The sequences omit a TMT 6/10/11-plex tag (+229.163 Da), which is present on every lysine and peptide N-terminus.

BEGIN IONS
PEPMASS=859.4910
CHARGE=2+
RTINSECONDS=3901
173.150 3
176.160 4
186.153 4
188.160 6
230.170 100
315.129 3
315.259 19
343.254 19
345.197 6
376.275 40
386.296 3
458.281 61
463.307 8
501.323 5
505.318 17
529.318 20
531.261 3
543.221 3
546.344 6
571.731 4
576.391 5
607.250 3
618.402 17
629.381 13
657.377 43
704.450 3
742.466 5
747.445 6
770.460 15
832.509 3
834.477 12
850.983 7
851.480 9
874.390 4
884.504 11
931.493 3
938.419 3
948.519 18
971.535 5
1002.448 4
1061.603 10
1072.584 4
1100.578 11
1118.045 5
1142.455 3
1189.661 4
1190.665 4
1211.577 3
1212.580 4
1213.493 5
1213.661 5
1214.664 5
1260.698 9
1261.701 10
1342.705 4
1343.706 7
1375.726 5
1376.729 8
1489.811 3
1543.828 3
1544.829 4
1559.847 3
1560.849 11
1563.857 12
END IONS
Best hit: IDAQINSELEK (0.99)
Modifications: only the fixed ones
Matched intensity: 80%
Protein: Protein MEMO1 (dMEMO, Q9VG04)
Location: 101-111
Taxon: Drosophila melanogaster
Residues the ladder does not order: none
Annotated peaks: y1 376.28 | y2 505.32 | y3 618.40 | y4 747.45 | y5 834.48 | y6 948.52 | y7 1061.60 | y8 1189.66 | y9 1260.70 | y10 1375.73 | b1 343.25 | b2 458.28 | b3 529.32 | b4 657.38 | b5 770.46 | b6 884.50 | b7 971.54 | b8 1100.58 | b9 1213.66 | b10 1342.71 | y6-NH3 931.49 | a1 315.26 | a3 501.32 | a4 629.38 | a5 742.47 | a8 1072.58 | p-NH3^2 850.98 | internal DAQ 315.13 | tag ion 230.17 | p-NH3^2 M+1 851.48 | y8 M+1 1190.67 | b9 M+1 1214.66 | y9 M+1 1261.70 | b10 M+1 1343.71 | y10 M+1 1376.73

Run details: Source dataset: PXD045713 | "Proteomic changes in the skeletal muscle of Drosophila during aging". The sample was obtained from Drosophila melanogaster. Thoraces (50 per sample) homogenised in 8 M urea, LysC/trypsin digestion, TMT 10-plex labelling, pooled, basic pH reverse-phase fractionation, acidic pH C18 nanoLC-MS/MS on Orbitrap Fusion, data-dependent HCD. Conditions of this sample: run type: fraction series; strain: w1118; material: thorax (skeletal muscle), male; mixed conditions: age 1 week and 8 weeks; fraction: 10. The sample was digested using trypsin. Spectra from Orbitrap Fusion, fragmentation method HCD.